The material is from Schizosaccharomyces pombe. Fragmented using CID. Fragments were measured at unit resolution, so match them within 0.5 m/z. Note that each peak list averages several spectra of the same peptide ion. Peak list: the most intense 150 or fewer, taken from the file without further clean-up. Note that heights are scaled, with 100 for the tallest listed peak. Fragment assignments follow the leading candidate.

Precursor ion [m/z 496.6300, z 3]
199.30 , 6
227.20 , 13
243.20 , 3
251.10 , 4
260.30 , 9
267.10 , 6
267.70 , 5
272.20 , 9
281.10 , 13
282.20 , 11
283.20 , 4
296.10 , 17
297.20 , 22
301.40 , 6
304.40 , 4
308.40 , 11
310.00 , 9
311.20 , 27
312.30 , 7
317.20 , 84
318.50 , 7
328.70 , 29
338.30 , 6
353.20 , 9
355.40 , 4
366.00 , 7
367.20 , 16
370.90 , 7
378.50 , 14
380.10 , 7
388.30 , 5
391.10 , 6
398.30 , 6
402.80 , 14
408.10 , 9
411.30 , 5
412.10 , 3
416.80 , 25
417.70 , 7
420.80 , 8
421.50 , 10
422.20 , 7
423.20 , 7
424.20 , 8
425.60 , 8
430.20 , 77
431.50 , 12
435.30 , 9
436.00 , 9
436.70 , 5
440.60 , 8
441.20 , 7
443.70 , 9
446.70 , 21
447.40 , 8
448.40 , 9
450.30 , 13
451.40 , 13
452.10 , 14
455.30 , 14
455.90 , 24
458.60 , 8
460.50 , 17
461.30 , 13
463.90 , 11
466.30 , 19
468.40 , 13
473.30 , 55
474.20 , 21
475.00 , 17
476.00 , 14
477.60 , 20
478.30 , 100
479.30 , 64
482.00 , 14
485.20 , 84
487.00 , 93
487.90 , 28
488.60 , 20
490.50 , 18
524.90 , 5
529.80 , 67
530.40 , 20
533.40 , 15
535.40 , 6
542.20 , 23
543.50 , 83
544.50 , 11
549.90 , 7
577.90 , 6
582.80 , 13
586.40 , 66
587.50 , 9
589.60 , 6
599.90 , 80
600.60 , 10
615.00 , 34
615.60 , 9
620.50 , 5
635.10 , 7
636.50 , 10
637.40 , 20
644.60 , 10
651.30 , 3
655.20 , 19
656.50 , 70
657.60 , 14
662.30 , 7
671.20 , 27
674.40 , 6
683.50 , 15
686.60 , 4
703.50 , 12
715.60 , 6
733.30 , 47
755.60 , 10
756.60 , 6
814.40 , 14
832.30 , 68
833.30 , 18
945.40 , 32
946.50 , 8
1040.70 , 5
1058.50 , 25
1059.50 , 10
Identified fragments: y2+ +LK at 260.30 | y3+ +G at 317.20 | y4+ +L at 430.20 | y5+ +L at 543.50 | y6+ +L at 656.50 | y6++ at 328.70 | y7+ +V at 755.60 | y7++ at 378.50 | y11++ at 637.40 | b6+ at 733.30 | b6++ at 367.20 | b7+ +V at 832.30 | b7++ at 416.80 | b8+ +L at 945.40 | b8++ at 473.30 | b9+ +L at 1058.50 | b9++ at 529.80 | b10++ +L at 586.40 | b11++ +G at 615.00 | y5+ iso1 at 544.50 | y6+ iso1 at 657.60 | y7+ iso1 at 756.60 | b7+ iso1 at 833.30 | b8+ iso1 at 946.50 | b9+ iso1 at 1059.50
Best match: LTLM[+15.9949]EEVLLLGLK
Posterior probability: 99%
Mods: oxidation on M4; Monoisotopic mass: 1486.8681 Da; Explained intensity: 38%; Bonds covered: 7 of 12; Protein's organism: Schizosaccharomyces pombe